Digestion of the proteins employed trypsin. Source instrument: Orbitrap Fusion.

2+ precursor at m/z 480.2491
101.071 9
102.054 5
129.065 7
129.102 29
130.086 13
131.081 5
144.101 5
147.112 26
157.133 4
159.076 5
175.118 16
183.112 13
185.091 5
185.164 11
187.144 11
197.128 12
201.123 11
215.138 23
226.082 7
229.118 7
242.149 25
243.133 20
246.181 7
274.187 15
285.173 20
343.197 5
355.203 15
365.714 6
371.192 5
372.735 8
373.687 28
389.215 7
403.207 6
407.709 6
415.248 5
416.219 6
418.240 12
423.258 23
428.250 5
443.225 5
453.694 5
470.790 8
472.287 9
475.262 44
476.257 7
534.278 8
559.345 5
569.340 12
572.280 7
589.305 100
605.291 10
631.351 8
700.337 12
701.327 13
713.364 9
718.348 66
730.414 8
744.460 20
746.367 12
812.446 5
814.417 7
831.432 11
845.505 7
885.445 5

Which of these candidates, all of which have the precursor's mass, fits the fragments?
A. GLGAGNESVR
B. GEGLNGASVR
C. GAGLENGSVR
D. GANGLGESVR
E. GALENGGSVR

GALENGGSVR (E). Matches among the b and y ions: 2 for A, 2 for B, 6 for C, 5 for D and 11 for E.

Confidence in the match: 99%
Peak labels:
a2	101.07
imm(E)	102.05
b2	129.07
y1	175.12
int(LE-CO)	215.14
b3	242.15
int(LE)	243.13
y2	274.19
a4	343.20
b4	371.19
y8-NH3^2+	407.71
y8^2+	416.22
y4	418.24
y9-NH3^2+	443.23
y5	475.26
y6-NH3	572.28
y6	589.31
y7-H2O	700.34
y7-NH3	701.33
y7	718.35
y8	831.43
y9-NH3	885.45